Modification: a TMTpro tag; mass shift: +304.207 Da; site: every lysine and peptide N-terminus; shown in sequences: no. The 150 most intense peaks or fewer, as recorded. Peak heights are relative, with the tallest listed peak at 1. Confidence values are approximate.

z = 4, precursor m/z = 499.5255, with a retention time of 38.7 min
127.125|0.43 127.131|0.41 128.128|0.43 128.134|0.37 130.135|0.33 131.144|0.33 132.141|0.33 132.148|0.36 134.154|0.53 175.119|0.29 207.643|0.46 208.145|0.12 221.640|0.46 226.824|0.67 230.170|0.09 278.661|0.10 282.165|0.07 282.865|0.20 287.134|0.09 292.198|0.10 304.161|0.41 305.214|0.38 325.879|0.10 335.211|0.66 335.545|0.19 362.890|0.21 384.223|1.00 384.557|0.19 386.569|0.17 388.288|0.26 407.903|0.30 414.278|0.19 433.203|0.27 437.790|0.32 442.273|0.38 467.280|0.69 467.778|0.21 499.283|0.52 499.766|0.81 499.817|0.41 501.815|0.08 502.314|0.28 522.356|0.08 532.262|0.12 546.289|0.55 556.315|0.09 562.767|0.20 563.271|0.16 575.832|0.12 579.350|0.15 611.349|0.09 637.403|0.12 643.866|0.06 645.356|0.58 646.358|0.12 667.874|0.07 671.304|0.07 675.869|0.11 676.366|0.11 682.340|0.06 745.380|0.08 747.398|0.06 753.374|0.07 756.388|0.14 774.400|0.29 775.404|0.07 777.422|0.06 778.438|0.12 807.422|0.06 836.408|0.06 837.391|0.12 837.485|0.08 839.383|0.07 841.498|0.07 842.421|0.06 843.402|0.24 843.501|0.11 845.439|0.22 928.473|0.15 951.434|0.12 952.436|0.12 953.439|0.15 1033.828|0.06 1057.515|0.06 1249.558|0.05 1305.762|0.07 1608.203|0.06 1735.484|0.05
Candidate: HKEM[Oxidation]AEVLEER [near certain]
Modified residues: oxidation on M4 | Monoisotopic mass: 1994.0752 Da | Mass error: -1.2 ppm | Explained intensity: 58% | Backbone bonds with an ion: 10 of 10 | Protein match: Putative methyl accepting chemotaxis protein (Bd1340, Q6MNB9) | Protein positions: 91-101 | Species: Bdellovibrio bacteriovorus | Measured neutral mass: 1994.073 Da
Annotated peaks:
127.13 reporter ion
127.13 reporter ion
128.13 reporter ion
128.13 reporter ion
130.14 reporter ion
131.14 reporter ion
132.14 reporter ion
132.15 reporter ion
134.15 reporter ion
175.12 y1
221.64 b1++
287.13 y2-NH3
292.20 b2+++
304.16 y2
305.21 tag ion
335.21 b3+++
335.55 b3+++ iso1
384.22 b4+++
384.56 b4+++ iso1
407.90 b5+++
414.28 a1
433.20 y3
437.79 b2++
442.27 b1
502.31 b3++
546.29 y4
575.83 b4++
611.35 b5++
645.36 y5
646.36 y5 iso1
675.87 b6++
676.37 b6++ iso1
756.39 y6-H2O
774.40 y6
775.40 y6 iso1
845.44 y7
928.47 y8-CH4SO
1057.52 y9-CH4SO

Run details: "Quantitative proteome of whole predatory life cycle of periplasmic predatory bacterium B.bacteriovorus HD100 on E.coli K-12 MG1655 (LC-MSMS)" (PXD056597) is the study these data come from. Material from Bdellovibrio bacteriovorus HD100 was analysed. Experimental condition: strain: HD100 and K-12 MG1655; material: cell pellet; genotype: wild type; medium: Ca/HEPES buffer. The sample was digested using trypsin. These spectra were measured on Orbitrap Fusion Lumos.